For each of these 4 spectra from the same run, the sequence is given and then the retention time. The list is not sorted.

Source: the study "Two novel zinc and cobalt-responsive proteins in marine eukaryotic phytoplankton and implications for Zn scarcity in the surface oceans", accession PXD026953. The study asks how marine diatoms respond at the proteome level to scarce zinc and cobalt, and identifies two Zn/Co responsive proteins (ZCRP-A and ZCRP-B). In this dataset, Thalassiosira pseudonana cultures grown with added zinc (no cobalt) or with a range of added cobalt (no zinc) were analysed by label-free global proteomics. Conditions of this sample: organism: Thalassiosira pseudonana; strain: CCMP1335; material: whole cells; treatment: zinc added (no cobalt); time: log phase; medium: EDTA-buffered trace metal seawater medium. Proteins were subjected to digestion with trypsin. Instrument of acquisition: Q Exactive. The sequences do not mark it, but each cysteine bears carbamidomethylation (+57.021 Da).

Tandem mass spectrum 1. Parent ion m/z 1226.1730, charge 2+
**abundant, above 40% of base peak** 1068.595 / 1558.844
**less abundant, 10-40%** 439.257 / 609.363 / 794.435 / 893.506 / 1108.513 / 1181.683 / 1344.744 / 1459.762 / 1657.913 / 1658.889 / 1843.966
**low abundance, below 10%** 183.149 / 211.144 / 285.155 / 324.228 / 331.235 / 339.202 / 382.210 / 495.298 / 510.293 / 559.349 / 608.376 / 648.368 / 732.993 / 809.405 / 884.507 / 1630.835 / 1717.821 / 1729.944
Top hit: GVQPLLDAVVDYLPSPVEVEAIK
Certainty: confident
Runners-up: -
Matched peaks:
y10	1068.595
y14	1558.844
y13	1459.762
int PLLD	439.257
y12	1344.744
y11	1181.683
int PLLDAV	609.363
y17	1843.966
y15	1657.913
b8	794.435
b9	893.506
b6	608.376
int PL	211.144
int PL-CO	183.149
int PLLDA	510.293
int PLL	324.228
y5	559.349
y8	884.507
b5	495.298
b3	285.155
y3	331.235
b4	382.210
int QPL	339.202
Recorded at 210.4 min

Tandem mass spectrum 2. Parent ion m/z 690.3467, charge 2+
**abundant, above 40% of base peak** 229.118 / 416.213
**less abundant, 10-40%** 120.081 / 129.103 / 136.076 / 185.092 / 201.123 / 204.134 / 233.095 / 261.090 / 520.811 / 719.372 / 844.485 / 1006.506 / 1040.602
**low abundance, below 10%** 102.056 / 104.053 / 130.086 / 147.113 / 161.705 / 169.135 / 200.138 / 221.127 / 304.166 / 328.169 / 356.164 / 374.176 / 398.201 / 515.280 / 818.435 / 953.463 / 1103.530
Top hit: EMLSTVGFVPDGK
Certainty: confident
Runners-up: -
Matched peaks:
y4	416.213
a2	233.095
b2	261.090
y7	719.372
imm(F)	120.081
int LS	201.123
y1-H2O	129.103
y2	204.134
b3-H2O	356.164
y8	818.435
y4-H2O	398.201
y1	147.113
b3	374.176
y5	515.280
y1-NH3	130.086
imm(M)	104.053
a1	102.056
int VGF	304.166
Recorded at 124.8 min

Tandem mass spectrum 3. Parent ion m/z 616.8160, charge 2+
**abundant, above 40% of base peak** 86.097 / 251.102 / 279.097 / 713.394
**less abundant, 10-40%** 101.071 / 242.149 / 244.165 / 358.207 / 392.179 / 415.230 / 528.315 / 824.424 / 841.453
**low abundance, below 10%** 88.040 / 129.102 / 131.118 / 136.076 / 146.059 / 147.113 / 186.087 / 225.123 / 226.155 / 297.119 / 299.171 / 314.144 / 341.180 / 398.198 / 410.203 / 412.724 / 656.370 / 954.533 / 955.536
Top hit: DYLQGQIGNPK
Certainty: confident
Runners-up: -
Matched peaks:
a2	251.102
b2	279.097
y7	713.394
imm(L/I)	86.097
y2	244.165
y8	841.453
y4	415.230
y8-NH3	824.424
int LQ	242.149
b3	392.179
y5	528.315
imm(Q)	101.071
y3	358.207
imm(Y)	136.076
y1-H2O	129.102
y9 M+1	955.536
y9	954.533
a1	88.040
int QG	186.087
int LQG	299.171
y1	147.113
y6	656.370
int QGQ	314.144
y2-H2O	226.155
y3-NH3	341.180
y4-NH3	398.198
Recorded at 78.3 min

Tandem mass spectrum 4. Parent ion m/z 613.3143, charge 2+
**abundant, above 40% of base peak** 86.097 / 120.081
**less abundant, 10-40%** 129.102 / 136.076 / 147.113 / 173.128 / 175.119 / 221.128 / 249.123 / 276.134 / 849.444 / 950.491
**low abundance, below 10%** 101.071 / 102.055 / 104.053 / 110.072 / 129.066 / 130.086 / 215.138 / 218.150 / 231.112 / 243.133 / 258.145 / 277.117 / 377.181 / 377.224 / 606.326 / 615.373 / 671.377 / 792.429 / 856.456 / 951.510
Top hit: GAFTGSVAASMVK
Certainty: confident
Runners-up: -
Matched peaks:
imm(F)	120.081
y1-H2O	129.102
y9	849.444
y1	147.113
y10	950.491
b3	276.134
int FT	249.123
int FT-CO	221.128
a2	101.071
y1-NH3	130.086
int SVA	258.145
imm(M)	104.053
y8	792.429
y3	377.224
b4	377.181
y6	606.326
int FT-H2O	231.112
b2	129.066
Recorded at 103.7 min